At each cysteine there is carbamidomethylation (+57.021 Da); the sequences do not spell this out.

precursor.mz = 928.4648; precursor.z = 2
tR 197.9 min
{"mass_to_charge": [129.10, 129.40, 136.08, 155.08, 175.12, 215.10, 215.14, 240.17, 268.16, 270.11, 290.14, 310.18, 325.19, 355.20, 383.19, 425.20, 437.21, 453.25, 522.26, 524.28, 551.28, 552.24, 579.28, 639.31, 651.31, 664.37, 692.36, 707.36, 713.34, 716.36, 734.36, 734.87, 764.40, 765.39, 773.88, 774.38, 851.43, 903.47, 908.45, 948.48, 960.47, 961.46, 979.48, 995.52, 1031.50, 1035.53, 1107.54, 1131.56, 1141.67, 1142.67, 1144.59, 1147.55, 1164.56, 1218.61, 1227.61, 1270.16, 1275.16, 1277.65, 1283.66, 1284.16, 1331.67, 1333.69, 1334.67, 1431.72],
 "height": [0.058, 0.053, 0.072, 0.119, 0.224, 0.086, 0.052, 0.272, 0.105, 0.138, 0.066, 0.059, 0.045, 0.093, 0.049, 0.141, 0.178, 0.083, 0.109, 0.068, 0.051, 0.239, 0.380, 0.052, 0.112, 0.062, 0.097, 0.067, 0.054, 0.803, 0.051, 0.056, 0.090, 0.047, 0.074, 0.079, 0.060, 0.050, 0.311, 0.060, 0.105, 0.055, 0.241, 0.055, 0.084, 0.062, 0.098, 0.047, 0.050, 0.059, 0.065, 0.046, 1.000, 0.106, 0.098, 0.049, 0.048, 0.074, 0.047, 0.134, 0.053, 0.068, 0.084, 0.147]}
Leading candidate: (-17.03)-QVVDPGIGQAGSLVDFDR (secure, 99%)
Mods: cyclisation to pyroglutamate on the N-terminus
Formula: C81H126N22O28
Calculated mass: 1854.9112 Da
Precursor error: +2.1 ppm
Intensity explained: 73%
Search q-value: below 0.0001
Interpreted peaks: 155.08 (int PG), 175.12 (y1+), 215.10 (int VD), 268.16 (int PGI), 270.11 (int DPG), 290.14 (y2+), 310.18 (b3+), 325.19 (int PGIG), 383.19 (int DPGI), 425.20 (b4+), 437.21 (y3+), 453.25 (int PGIGQ), 522.26 (b5+), 524.28 (int PGIGQA), 551.28 (a6+), 552.24 (y4+), 579.28 (b6+), 651.31 (y5+), 664.37 (a7+), 692.36 (b7+), 707.36 (y14-H2O++), 716.36 (y14++), 764.40 (y6+), 773.88 (y15++), 774.38 (y15++ isotope), 851.43 (y7+), 908.45 (y8+), 948.48 (b10+), 961.46 (y9-H2O+), 979.48 (y9+), 1107.54 (y10+), 1164.56 (y11+), 1277.65 (y12+), 1334.67 (y13+), 1431.72 (y14+)

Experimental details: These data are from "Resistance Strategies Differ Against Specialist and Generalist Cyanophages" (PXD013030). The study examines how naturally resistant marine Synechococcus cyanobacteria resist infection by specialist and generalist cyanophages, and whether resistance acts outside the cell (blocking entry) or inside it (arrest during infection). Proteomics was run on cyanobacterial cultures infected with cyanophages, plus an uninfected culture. Proteins extracted in 2% SDC with sonication, reduced, alkylated and digested twice with trypsin, desalted on C18 tips; label-free reverse-phase nanoLC (180 min gradient) on a Q Exactive Plus, positive mode, top-10 HCD. Conditions of this sample: organism: Synechococcus; treatment: uninfected. Enzyme: trypsin. Precursor fragmentation: HCD.